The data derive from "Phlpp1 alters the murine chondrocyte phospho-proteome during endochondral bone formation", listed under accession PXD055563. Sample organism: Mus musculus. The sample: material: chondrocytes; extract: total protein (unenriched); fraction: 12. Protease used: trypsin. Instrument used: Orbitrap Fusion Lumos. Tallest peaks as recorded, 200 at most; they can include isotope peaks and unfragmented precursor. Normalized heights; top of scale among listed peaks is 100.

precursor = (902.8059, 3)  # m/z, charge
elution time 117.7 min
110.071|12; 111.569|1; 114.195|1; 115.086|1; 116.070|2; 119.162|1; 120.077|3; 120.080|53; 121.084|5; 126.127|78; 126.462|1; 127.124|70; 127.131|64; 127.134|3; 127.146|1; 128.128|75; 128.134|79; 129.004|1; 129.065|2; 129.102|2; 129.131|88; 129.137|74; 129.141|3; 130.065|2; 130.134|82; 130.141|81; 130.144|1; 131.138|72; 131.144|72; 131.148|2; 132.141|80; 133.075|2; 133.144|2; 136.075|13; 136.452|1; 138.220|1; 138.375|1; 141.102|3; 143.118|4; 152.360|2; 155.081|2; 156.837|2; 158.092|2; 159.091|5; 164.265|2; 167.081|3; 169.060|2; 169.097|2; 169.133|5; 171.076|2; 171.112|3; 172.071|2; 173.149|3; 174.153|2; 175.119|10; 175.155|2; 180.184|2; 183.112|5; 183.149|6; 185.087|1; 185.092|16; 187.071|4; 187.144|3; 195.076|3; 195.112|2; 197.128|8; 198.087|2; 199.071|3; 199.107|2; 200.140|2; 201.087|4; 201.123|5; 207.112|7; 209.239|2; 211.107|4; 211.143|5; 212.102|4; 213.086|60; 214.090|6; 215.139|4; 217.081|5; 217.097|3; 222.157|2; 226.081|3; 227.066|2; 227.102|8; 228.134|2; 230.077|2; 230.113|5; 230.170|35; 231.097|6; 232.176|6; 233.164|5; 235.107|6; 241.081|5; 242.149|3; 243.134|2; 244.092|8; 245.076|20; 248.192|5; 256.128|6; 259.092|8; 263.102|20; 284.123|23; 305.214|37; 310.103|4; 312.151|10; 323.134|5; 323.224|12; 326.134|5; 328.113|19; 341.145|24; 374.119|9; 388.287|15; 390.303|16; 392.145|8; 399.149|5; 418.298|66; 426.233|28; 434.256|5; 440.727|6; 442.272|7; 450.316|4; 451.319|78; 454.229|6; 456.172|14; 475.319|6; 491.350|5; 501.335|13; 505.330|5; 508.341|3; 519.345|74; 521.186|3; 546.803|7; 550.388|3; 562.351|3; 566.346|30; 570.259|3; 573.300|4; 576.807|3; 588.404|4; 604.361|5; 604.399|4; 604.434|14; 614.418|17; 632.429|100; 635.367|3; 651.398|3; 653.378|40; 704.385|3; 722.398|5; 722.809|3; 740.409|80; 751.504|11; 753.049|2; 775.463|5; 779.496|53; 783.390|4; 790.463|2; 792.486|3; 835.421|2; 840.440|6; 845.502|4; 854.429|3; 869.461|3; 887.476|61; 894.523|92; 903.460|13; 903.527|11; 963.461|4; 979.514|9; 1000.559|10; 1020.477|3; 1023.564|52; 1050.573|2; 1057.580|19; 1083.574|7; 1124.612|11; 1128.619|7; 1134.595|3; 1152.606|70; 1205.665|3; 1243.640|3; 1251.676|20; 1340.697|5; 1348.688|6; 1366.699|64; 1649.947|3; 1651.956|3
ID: (tmtpro)-LTIFDEEVDPDAGLFSSDK(tmtpro)
Posterior probability: 99%
Also possible: -
Modifications: a TMTpro tag on the N-terminus and a TMTpro tag on K19
Elemental formula: C109[13C]14H190N22[15N]4O41
Calculated monoisotopic mass: 2705.3933 Da
Error: +1.0 ppm
Explained intensity: 83%
Protein match: HCLS1-binding protein 3 (Hs1bp3, Q3TC93)
Observed mass: 2705.396 Da
Peak identities:
- y1, 451.319
- y2, 566.346
- y3, 653.378
- y4, 740.409
- y5, 887.476
- y6, 1000.559
- y7, 1057.580
- y8, 1128.619
- y9, 1243.640
- y10, 1340.697
- b1, 418.298
- b2, 519.345
- b3, 632.429
- b4, 779.496
- b5, 894.523
- b6, 1023.564
- b7, 1152.606
- b8, 1251.676
- b9, 1366.699
- y3-H2O, 635.367
- y4-H2O, 722.398
- y5-H2O, 869.461
- b2-H2O, 501.335
- b3-H2O, 614.418
- b7-H2O, 1134.595
- b9-H2O, 1348.688
- a1, 390.303
- a2, 491.350
- a3, 604.434
- a4, 751.504
- a7, 1124.612
- AG internal, 129.065
- GL-CO internal, 143.118
- GL internal, 171.112
- DP-CO internal, 185.092
- DA internal, 187.071
- TI-CO internal, 187.144
- TI-H2O internal, 197.128
- FS-CO internal, 207.112
- DP internal, 213.086
- TI internal, 215.139
- DE-CO internal, 217.081
- FS-H2O internal, 217.097
- DE-H2O internal, 227.066
- EE-CO internal, 231.097
- FS internal, 235.107
- EE-H2O internal, 241.081
- AGL internal, 242.149
- DAG internal, 244.092
- DE internal, 245.076
- EE internal, 259.092
- FD internal, 263.102
- PDA internal, 284.123
- DPD internal, 328.113
- PDAG internal, 341.145
- DEE internal, 374.119
- FDE internal, 392.145
- DPDA internal, 399.149
- PDAGL internal, 454.229
- FDEE internal, 521.186
- Imm-F, 120.080
- cleaved tag, 305.214
- reporter ion, 126.127
- reporter ion, 127.124
- reporter ion, 127.131
- reporter ion, 127.134
- reporter ion, 128.128
- reporter ion, 128.134
- reporter ion, 129.131
- reporter ion, 129.137
- reporter ion, 129.141
- reporter ion, 130.134
- reporter ion, 130.141
- reporter ion, 130.144
- reporter ion, 131.138
- reporter ion, 131.144
- reporter ion, 131.148
- reporter ion, 132.141
- reporter ion, 133.144
- Imm-F isotope, 121.084
- DP internal isotope, 214.090